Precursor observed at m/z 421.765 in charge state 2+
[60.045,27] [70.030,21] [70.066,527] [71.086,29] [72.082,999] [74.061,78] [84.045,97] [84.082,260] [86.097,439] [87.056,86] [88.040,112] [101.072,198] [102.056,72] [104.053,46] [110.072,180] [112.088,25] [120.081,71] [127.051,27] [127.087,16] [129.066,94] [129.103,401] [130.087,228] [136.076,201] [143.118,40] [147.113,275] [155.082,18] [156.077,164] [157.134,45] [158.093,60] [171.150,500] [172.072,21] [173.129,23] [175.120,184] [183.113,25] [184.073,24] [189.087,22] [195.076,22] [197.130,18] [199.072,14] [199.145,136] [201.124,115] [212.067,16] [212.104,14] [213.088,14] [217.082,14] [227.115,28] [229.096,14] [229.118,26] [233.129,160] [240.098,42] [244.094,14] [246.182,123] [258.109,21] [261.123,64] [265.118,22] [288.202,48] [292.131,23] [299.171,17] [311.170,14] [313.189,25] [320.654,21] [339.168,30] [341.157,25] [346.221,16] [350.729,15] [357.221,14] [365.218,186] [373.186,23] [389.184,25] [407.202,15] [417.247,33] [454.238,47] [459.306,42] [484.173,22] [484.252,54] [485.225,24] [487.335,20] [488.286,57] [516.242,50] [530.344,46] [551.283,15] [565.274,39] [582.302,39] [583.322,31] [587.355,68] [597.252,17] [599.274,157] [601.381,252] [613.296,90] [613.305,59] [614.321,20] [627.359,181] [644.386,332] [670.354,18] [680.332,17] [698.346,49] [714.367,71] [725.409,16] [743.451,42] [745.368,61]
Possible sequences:
- VVNALK[Carbamyl]R: 75%
Precursor neutral mass: 841.515 Da
Interpreted peaks: 72.082 immonium V | 171.150 a2 | 86.097 immonium L/I | 644.386 y5 | 175.120 y1 | 627.359 y5-NH3 | 199.145 b2 | 87.056 immonium N | 158.093 y1-NH3 | 530.344 y4 | 459.306 y3 | 743.451 y6 | 112.088 immonium R-NH3 | 313.189 b3 | 299.171 NAL internal | 346.221 y2

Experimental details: The specimen is from Enterobacter cloacae. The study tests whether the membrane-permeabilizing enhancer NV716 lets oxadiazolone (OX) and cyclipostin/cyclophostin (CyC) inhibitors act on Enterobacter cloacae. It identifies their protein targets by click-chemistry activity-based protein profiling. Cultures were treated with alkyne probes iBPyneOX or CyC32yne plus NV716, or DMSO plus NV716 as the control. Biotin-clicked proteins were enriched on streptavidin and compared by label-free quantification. The sample: strain: ATCC 23355; material: cell lysate; extract: streptavidin enrichment of click-labelled proteins. Enzyme used for proteolysis: trypsin. The mass spectrometer was Q Exactive Plus. Processing: isotope clusters collapsed and converted to charge 1; other peaks left as measured.